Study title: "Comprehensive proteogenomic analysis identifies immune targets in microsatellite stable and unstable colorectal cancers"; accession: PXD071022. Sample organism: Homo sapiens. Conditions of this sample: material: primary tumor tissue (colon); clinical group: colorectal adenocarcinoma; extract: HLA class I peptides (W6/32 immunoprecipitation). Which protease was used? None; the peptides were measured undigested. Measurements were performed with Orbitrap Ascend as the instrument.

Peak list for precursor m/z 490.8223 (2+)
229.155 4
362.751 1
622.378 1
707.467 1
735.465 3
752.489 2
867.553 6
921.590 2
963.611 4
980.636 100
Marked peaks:
| m/z | ion |
|---|---|
| 229.16 | y2 |
| 752.49 | b7 |
| 622.38 | b6-NH3 |
| 735.47 | b7-NH3 |
| 980.64 | precursor |
Candidates, best first:
#1 RAARALLPL [tentative]
Measured neutral mass: 979.630 Da